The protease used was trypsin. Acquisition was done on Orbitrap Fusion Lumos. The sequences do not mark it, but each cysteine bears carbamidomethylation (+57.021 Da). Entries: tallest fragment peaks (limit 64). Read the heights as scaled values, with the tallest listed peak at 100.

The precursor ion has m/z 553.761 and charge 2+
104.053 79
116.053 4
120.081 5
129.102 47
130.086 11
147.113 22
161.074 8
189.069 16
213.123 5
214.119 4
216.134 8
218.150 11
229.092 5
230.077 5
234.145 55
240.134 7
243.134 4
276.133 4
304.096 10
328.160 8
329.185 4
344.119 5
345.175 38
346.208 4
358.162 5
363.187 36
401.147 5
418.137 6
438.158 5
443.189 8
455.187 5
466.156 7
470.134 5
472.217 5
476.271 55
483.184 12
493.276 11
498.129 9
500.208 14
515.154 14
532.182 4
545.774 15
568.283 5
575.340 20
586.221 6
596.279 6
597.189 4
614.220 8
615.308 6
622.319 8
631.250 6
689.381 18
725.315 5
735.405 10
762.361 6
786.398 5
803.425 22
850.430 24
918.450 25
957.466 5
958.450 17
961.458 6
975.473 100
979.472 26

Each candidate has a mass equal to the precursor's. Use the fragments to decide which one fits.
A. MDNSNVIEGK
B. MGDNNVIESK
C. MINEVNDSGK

B

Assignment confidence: very high
Peak annotations: 104.053 = imm M, 129.102 = y1-H2O, 130.086 = y1-NH3, 147.113 = y1, 161.074 = a2, 189.069 = b2, 214.119 = int NV, 216.134 = y2-H2O, 229.092 = int NN, 230.077 = int DN, 234.145 = y2, 243.134 = int IE, 304.096 = b3, 328.160 = int NNV, 344.119 = int DNN, 345.175 = y3-H2O, 363.187 = y3, 418.137 = b4, 443.189 = int DNNV, 476.271 = y4, 515.154 = b5-NH3, 532.182 = b5, 575.340 = y5, 614.220 = b6-NH3, 631.250 = b6, 689.381 = y6, 786.398 = y7-NH3, 803.425 = y7, 918.450 = y8, 957.466 = y9-H2O, 958.450 = y9-NH3, 975.473 = y9